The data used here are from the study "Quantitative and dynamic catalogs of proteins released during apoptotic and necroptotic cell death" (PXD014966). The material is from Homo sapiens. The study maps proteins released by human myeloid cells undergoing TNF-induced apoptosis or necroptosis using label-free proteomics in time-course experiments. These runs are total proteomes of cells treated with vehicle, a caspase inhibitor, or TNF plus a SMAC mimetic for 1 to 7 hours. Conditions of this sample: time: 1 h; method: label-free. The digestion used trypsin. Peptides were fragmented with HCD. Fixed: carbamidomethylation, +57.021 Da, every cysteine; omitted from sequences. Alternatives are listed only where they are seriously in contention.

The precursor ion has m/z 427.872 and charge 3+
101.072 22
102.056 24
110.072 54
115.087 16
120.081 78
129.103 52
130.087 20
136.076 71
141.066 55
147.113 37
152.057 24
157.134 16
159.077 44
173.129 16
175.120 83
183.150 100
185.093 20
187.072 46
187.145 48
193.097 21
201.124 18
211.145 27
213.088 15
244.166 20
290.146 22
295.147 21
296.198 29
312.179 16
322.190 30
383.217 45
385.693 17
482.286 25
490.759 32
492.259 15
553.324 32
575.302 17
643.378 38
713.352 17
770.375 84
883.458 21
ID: ADDPLGCAVAHR
How sure: almost certain
Modified residues: only the fixed ones
Matched intensity: 37%
Backbone bonds with an ion: 10 of 11
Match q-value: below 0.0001
Precursor neutral mass: 1280.594 Da
Ions assigned:
101.072 22 ?
102.056 24 ?
110.072 54 imm. H
115.087 16 ?
120.081 78 ?
129.103 52 ?
130.087 20 ?
136.076 71 ?
141.066 55 ?
147.113 37 ?
152.057 24 ?
157.134 16 ?
159.077 44 a2
173.129 16 ?
175.120 83 y1
183.150 100 ?
185.093 20 ?
187.072 46 b2
187.145 48 ?
193.097 21 ?
201.124 18 ?
211.145 27 ?
213.088 15 ?
244.166 20 ?
290.146 22 ?
295.147 21 ?
296.198 29 ?
312.179 16 y2
322.190 30 ?
383.217 45 y3
385.693 17 y7^2
482.286 25 y4
490.759 32 y9^2
492.259 15 ?
553.324 32 y5
575.302 17 ?
643.378 38 ?
713.352 17 y6
770.375 84 y7
883.458 21 y8